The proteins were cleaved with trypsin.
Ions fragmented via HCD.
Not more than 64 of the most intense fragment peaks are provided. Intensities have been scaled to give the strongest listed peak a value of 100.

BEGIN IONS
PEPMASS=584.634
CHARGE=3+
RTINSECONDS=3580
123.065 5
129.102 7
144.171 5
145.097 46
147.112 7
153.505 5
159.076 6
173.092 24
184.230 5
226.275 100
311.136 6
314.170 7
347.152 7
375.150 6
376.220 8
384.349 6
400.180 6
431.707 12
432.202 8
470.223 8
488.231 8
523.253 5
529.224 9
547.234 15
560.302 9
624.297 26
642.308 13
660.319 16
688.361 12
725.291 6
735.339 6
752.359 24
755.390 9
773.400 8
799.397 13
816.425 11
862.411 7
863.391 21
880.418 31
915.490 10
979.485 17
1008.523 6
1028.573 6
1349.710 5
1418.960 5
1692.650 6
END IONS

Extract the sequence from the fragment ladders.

The precursor appears at m/z 584.634 with charge 3+; its neutral mass is 1750.880 Da.

y series, C-terminal residue first, counted from water plus a proton (19.018):
y1 147.112: +128.094 = K
y3 376.220: +229.108 = a gap (could be Q + T, in either order)
y4 523.253: +147.033 = M(+15.99)
y5 624.297: +101.044 = T
y6 752.359: +128.062 = Q
y7 880.418: +128.059 = Q
y8 979.485: +99.067 = V
Difference between MH+ and the last y ion: 772.40 = an unassigned stretch

b ions in order from the N-terminus, measured from a proton (1.007):
b2 173.092: +172.085 = a gap (could be A + T, in either order)
b4 347.152: +174.060 = possibly S + S
b6 547.234: +200.082 = a gap (could be A + E, in either order)
b7 660.319: +113.085 = L/I
b8 773.400: +113.081 = L/I

Result: [172.085][174.060][200.082]LLVQQTM(ox)[229.108]K, incomplete where a mass is shown. L = Leu or Ile.

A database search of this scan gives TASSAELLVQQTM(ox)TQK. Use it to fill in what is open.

172.085 Da is TA, whose residues add up to 172.085.
174.060 Da is SS, whose residues add up to 174.064.
200.082 Da is AE, whose residues add up to 200.080.
229.108 Da is TQ, whose residues add up to 229.106.
Peptide mass: 1750.877 Da (calculated).

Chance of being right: 99%
Fragment matches: 147.112 [y_1], 376.220 [y_3], 523.253 [y_4], 624.297 [y_5], 752.359 [y_6], 880.418 [y_7], 979.485 [y_8], 173.092 [b_2], 347.152 [b_4], 547.234 [b_6], 660.319 [b_7], 773.400 [b_8], 129.102 [y_1-H2O], 560.302 [y_5-CH4SO], 688.361 [y_6-CH4SO], 735.339 [y_6-NH3], 862.411 [y_7-H2O], 863.391 [y_7-NH3], 431.707 [y_7-H2O++], 432.202 [y_7-NH3++], 915.490 [y_8-CH4SO], 1028.573 [y_9-CH4SO], 400.180 [b_5-H2O], 529.224 [b_6-H2O], 642.308 [b_7-H2O], 755.390 [b_8-H2O], 145.097 [a_2], 159.076 [AS internal], 314.170 [AEL internal], 375.150 [SSAE internal]